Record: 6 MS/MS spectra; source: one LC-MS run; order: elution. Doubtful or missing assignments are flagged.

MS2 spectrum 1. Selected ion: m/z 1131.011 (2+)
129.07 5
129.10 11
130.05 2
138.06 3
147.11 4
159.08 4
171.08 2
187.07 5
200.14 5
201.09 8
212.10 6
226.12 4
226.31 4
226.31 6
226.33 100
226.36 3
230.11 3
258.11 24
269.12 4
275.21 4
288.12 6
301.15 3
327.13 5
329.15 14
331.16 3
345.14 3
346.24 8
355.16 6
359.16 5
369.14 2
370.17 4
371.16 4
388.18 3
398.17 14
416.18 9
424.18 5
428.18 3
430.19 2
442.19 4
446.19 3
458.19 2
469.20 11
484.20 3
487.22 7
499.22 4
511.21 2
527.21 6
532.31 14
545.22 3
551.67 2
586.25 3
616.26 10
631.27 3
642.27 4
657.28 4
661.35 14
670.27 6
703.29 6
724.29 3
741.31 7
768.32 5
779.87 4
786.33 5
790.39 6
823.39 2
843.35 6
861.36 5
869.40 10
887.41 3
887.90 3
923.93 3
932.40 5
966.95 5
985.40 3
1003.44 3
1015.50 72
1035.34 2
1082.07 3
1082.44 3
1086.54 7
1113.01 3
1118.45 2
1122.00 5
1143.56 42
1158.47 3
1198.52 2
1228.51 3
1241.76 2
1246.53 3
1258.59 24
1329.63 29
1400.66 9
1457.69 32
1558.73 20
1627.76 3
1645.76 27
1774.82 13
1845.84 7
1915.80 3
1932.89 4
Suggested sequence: AGEASAESTGAADGAPQEEGEAKK, 0.99
Order not fixed by the main ion series: A1-G2, P16-Q17, G20-E21
Peak assignments:
ion	m/z
y1	147.11
y2	275.21
y3	346.24
y5	532.31
y6	661.35
y7	790.39
y9	1015.50
y10	1086.54
y11	1143.56
y12	1258.59
y13	1329.63
y14	1400.66
y15	1457.69
y16	1558.73
y16 2+	779.87
y17	1645.76
y17 2+	823.39
y18	1774.82
y18 2+	887.90
y19	1845.84
y20	1932.89
y20 2+	966.95
b2	129.07
b3	258.11
b4	329.15
b5	416.18
b6	487.22
b7	616.26
b8	703.29
b10	861.36
b11	932.40
b12	1003.44
b15	1246.53
y1-H2O	129.10
y17-H2O	1627.76
b5-H2O	398.17
b6-H2O	469.20
b9-H2O	786.33
b10-H2O	843.35
b15-H2O	1228.51
a3	230.11
a4	301.15
a5	388.18
prec-H2O 2+	1122.00
internal AS	159.08
internal GE	187.07
internal AK	200.14
internal EA	201.09
internal PQ	226.12
internal EAS	288.12
internal GEAS	345.14
internal PQE	355.16
internal EASA	359.16
internal PQEE	484.20
internal PQEEGE	670.27

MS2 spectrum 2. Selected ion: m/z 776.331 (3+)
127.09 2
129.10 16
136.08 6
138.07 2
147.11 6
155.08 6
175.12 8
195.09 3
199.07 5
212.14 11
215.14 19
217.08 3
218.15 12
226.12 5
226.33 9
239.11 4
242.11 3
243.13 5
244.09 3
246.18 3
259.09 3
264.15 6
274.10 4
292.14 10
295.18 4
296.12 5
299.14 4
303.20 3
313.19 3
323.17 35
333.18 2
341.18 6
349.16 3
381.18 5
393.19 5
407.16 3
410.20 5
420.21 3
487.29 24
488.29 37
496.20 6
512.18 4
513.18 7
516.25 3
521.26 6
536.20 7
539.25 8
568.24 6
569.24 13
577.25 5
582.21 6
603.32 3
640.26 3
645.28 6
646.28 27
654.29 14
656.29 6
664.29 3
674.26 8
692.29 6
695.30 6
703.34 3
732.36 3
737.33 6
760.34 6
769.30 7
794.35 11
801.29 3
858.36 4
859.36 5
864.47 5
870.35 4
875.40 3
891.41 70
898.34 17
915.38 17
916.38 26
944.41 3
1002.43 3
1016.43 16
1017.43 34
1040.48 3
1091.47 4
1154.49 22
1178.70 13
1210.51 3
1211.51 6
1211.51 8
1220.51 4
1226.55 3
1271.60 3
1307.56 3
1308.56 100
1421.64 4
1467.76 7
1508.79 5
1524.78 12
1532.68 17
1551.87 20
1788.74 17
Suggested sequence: ESPPQPPADDGSEEPGSETSDAK, 0.99
Order not fixed by the main ion series: E1-S2, P3-Q5, P6-G11, S12-E14, S17-E18
Peak assignments:
ion	m/z
y1	147.11
y2	218.15
y3	333.18
y4	420.21
y5	521.26
y7	737.33
y8	794.35
y9	891.41
y18	1788.74
b2	217.08
b5	539.25
b11	1091.47
y1-H2O	129.10
y10-H2O	1002.43
b2-H2O	199.07
b3-H2O	296.12
b10-H2O	1016.43
internal PGS	242.11
internal GSE	274.10
internal PPQ	323.17
internal PPAD	381.18
internal SPPQ	410.20
internal PPADD	496.20
Apparently also in the isolation window: ELPGHTGYLSC(cam)C(cam)R (2+), giving y1 175.12, b2 243.13, y4 582.21, y5 695.30, y6 858.36, y7 915.38, y10 1210.51, y11 1307.56

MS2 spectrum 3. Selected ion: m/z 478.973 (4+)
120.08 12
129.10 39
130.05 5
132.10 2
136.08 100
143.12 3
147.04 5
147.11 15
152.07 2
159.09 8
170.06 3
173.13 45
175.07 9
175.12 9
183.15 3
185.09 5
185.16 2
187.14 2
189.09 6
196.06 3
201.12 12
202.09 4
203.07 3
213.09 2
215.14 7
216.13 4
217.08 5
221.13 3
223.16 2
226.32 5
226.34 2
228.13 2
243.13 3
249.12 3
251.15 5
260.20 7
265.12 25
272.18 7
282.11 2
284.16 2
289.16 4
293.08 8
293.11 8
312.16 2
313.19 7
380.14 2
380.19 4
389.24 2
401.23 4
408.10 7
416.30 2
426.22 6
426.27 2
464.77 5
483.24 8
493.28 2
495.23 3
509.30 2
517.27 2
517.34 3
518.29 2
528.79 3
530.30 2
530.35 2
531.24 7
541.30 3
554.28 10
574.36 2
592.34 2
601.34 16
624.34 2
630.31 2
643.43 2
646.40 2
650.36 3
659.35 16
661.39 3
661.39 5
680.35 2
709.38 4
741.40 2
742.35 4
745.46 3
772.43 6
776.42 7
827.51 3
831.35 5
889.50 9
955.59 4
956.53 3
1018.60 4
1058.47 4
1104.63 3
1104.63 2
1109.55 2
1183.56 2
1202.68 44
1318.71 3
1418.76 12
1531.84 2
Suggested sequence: DSGGISDRDLEDVAGHGGR, 0.90
Order not fixed by the main ion series: D1-S2, G3-I5, S6-V13
Peak assignments:
ion	m/z
y1	175.12
y3	289.16
y4	426.22
y5	483.24
y6	554.28
y14 2+	742.35
y14 3+	495.23
b2	203.07
a2	175.07
Apparently also in the isolation window: YESLTDPSKLDSGKELK (4+), giving y1 147.11, y2 260.20, b2 293.11, b3 380.14, y3 389.24, y5 574.36, y6 661.39, y7 776.42, y8 889.50, y10 1104.63

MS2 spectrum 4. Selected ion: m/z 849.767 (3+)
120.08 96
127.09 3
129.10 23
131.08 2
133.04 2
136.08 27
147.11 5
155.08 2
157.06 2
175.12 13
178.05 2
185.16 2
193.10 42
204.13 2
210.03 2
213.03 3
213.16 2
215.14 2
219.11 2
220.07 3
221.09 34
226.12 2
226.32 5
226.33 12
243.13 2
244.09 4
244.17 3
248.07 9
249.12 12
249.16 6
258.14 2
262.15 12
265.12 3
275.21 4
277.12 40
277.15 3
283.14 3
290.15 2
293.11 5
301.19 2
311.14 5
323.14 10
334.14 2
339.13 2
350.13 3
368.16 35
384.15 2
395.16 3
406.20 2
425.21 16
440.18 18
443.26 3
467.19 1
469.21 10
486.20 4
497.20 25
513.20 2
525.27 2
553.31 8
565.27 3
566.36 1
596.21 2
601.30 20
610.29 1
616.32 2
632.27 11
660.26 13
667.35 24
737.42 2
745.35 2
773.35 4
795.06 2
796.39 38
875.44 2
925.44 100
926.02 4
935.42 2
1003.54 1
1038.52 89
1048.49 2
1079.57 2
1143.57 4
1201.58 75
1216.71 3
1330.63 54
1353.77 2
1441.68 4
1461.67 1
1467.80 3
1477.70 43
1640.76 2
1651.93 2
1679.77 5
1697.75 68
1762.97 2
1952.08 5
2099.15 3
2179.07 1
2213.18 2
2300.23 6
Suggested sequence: SC(cam)SNFTAQALNHGTETEVLLVKK, 0.90
Order not fixed by the main ion series: S1-C2, A7-Q8, A9-L10, G13-V21
Peak assignments:
ion	m/z
y1	147.11
y2	275.21
y11	1216.71
y12	1353.77
y13	1467.80
y15	1651.93
y17 2+	926.02
y18	1952.08
y19	2099.15
y20	2213.18
y21	2300.23
b2	248.07
b5	596.21
y1-H2O	129.10
y16-NH3	1762.97
a2	220.07
immonium F	120.08
immonium C(cam)	133.04
Apparently also in the isolation window: GYFEYIEENKYSR (2+), giving y1 175.12, b2 221.09, y2 262.15, b3 368.16, y3 425.21, b4 497.20, y4 553.31, b5 660.26, y5 667.35, b6 773.35, y6 796.39, y7 925.44, y8 1038.52, y9 1201.58, y10 1330.63, y11 1477.70, y12 1640.76

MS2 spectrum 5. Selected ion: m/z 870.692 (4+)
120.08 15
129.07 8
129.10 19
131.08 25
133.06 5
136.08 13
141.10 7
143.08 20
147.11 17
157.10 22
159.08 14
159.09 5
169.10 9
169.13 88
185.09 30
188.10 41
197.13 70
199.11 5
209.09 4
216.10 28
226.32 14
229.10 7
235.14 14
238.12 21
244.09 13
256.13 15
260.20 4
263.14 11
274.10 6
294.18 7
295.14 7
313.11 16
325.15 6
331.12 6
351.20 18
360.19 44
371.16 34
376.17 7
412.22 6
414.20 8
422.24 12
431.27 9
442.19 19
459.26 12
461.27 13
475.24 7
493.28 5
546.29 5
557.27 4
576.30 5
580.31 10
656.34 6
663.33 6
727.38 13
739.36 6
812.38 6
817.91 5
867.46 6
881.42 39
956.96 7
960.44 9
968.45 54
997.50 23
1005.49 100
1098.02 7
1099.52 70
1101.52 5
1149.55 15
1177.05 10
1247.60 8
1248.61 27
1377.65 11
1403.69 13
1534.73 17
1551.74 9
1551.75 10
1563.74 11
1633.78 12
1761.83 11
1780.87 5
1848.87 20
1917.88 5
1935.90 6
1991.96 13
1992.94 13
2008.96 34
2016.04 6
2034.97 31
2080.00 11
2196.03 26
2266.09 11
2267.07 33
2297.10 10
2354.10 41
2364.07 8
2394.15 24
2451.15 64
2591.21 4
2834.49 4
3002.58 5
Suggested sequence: DQSFPAPAPTPLKDPGPVIPEPEKDGAPMVPER, 0.60
Peak assignments:
ion	m/z
y12 2+	663.33
y14	1551.75
y27	2834.49
y29	3002.58
b2	244.09
b3	331.12
y14-NH3	1534.73
b3-H2O	313.11
a2	216.10
immonium F	120.08
Apparently also in the isolation window: NTPVYVSSPTWENHNGVFSAAGFK (3+), giving y1 147.11, y2 294.18, y3 351.20, b4 412.22, y4 422.24, y5 493.28, y6 580.31, y7 727.38, y12 1248.61, y13 1377.65, y14 1563.74, y16 1761.83, y17 1848.87, y18 1935.90, y19 2034.97, y21 2297.10, y22 2394.15

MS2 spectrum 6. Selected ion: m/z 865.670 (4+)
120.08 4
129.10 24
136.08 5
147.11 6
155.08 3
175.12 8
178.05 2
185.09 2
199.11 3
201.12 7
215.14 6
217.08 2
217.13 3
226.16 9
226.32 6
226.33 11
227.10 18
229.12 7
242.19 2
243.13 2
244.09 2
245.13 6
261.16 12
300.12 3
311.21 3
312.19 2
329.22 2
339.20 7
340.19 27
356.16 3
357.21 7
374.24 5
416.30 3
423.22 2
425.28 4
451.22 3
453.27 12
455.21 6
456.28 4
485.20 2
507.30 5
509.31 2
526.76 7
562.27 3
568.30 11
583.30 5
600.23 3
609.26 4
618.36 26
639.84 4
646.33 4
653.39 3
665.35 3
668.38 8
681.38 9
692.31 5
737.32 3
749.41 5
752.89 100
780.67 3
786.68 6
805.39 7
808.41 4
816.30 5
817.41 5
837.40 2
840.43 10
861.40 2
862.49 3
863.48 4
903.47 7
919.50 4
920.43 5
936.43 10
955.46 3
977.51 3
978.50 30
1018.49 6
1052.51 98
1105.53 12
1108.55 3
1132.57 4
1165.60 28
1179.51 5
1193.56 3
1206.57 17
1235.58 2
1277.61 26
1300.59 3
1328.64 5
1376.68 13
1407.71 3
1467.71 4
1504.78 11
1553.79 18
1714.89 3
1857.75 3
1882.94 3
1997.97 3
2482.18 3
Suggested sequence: IKQHLENDPGSNEDTDIPKGYMDLMPFINK, 0.99
Order not fixed by the main ion series: Q3-H4, L5-N7, P9-G10, S11-E13, T15-I17, P18-K19, G20-Y21, L24-M25, P26-F27
Peak assignments:
ion	m/z
y1	147.11
y2	261.16
y3	374.24
y5	618.36
y7	862.49
y8	977.51
y9	1108.55
y11	1328.64
y13	1553.79
y16	1882.94
y17	1997.97
y22	2482.18
y29 4+	837.40
b2	242.19
b4	507.30
b7	863.48
b8	978.50
b10	1132.57
y1-H2O	129.10
y3-NH3	357.21
immonium F	120.08
immonium Y	136.08

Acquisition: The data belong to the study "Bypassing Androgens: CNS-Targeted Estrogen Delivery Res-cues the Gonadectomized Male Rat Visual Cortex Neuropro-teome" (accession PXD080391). Source organism: Rattus norvegicus. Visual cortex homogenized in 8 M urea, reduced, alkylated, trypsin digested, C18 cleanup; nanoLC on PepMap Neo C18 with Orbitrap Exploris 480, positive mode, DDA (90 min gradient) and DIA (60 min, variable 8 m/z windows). Sample details: strain: Brown Norway; material: visual cortex. For digestion, trypsin was used. Measurements were performed with Orbitrap Exploris 480 as the instrument.